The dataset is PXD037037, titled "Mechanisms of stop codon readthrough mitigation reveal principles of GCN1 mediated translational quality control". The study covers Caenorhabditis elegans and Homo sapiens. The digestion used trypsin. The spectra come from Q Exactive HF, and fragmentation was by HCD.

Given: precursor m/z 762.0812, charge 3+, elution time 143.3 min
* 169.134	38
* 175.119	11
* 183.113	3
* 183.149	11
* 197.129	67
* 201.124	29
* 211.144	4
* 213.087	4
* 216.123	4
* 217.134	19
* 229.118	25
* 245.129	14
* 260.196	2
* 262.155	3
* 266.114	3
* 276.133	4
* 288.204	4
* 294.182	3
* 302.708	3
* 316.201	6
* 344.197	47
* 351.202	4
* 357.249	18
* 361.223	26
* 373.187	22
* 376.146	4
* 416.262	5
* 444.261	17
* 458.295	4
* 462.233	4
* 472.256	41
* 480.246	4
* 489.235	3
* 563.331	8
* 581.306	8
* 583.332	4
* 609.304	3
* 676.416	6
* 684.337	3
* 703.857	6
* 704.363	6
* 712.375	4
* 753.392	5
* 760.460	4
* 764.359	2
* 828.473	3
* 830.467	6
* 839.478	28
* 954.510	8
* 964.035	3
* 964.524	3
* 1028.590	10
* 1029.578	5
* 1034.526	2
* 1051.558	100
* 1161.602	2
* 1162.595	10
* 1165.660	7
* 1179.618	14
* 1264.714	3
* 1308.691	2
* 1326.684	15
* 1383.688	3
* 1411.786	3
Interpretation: VEEGPITFFVHSIEGIATPLK, very strong
Monoisotopic mass: 2283.2151 Da | Mass error: +2.9 ppm | Taxon: Caenorhabditis elegans | Stretches of unproven order: V1-E2, G4-I6, T7-F8, S12-I13, E14-A17, L20-K21
Labelled peaks:
* 169.134	38 (?)
* 175.119	11 (?)
* 183.113	3 (?)
* 183.149	11 (?)
* 197.129	67 (?)
* 201.124	29 (a2)
* 211.144	4 (?)
* 213.087	4 (?)
* 216.123	4 (?)
* 217.134	19 (?)
* 229.118	25 (b2)
* 245.129	14 (?)
* 260.196	2 (y2)
* 262.155	3 (?)
* 266.114	3 (?)
* 276.133	4 (?)
* 288.204	4 (?)
* 294.182	3 (?)
* 302.708	3 (?)
* 316.201	6 (?)
* 344.197	47 (?)
* 351.202	4 (?)
* 357.249	18 (y3)
* 361.223	26 (?)
* 373.187	22 (?)
* 376.146	4 (?)
* 416.262	5 (?)
* 444.261	17 (?)
* 458.295	4 (y4)
* 462.233	4 (?)
* 472.256	41 (?)
* 480.246	4 (?)
* 489.235	3 (?)
* 563.331	8 (?)
* 581.306	8 (?)
* 583.332	4 (y11^2)
* 609.304	3 (?)
* 676.416	6 (?)
* 684.337	3 (?)
* 703.857	6 (?)
* 704.363	6 (?)
* 712.375	4 (?)
* 753.392	5 (?)
* 760.460	4 (?)
* 764.359	2 (?)
* 828.473	3 (y8)
* 830.467	6 (y15^2)
* 839.478	28 (?)
* 954.510	8 (?)
* 964.035	3 (y18^2)
* 964.524	3 (?)
* 1028.590	10 (y10)
* 1029.578	5 (?)
* 1034.526	2 (?)
* 1051.558	100 (?)
* 1161.602	2 (?)
* 1162.595	10 (?)
* 1165.660	7 (y11)
* 1179.618	14 (?)
* 1264.714	3 (y12)
* 1308.691	2 (?)
* 1326.684	15 (?)
* 1383.688	3 (?)
* 1411.786	3 (y13)